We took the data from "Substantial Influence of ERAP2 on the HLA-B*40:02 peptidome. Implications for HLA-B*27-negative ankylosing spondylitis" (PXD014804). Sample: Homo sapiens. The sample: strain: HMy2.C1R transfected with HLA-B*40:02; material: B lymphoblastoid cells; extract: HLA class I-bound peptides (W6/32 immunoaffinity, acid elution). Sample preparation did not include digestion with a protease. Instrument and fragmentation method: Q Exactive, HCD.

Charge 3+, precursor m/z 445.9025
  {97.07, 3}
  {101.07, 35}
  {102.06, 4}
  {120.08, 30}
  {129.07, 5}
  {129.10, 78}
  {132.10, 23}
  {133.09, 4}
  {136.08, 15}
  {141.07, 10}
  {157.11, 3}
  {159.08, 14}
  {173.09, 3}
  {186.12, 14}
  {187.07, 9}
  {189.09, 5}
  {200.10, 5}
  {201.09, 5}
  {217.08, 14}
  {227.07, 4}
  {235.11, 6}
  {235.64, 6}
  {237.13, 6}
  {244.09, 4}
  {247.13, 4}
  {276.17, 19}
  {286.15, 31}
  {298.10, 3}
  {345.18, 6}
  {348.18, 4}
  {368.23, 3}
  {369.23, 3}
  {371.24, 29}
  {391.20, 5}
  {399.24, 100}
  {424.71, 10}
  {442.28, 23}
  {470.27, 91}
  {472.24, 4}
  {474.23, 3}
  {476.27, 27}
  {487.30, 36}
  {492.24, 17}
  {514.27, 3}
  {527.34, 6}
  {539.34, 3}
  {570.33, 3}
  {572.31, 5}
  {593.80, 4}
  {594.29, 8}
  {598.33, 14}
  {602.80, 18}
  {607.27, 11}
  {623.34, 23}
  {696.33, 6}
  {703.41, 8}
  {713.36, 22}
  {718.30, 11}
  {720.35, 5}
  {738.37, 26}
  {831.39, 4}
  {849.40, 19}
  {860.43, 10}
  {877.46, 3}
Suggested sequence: REIAQDFKTDL
Confidence: almost certain, 99%
Formula: C58H94N16O20 | Matched intensity: 69% | Cleavages seen: 9 of 10 | Order not shown by the fragments: R1-E2
Peak annotations:
m/z 132.10: y1
m/z 247.13: y2
m/z 348.18: y3
m/z 476.27: y4
m/z 623.34: y5
m/z 738.37: y6
m/z 286.15: b2
m/z 399.24: b3
m/z 470.27: b4
m/z 235.64: b4++
m/z 598.33: b5
m/z 713.36: b6
m/z 860.43: b7
m/z 602.80: b10++
m/z 720.35: y6-H2O
m/z 849.40: y7-NH3
m/z 424.71: y7-H2O++
m/z 696.33: b6-NH3
m/z 593.80: b10-H2O++
m/z 594.29: b10-NH3++
m/z 371.24: a3
m/z 442.28: a4
m/z 189.09: TD-CO internal
m/z 200.10: AQ internal
m/z 217.08: TD internal
m/z 244.09: QD internal
m/z 276.17: FK internal
m/z 345.18: KTD internal
m/z 391.20: DFK internal
m/z 492.24: DFKT internal
m/z 101.07: immonium Q
m/z 102.06: immonium E
m/z 120.08: immonium F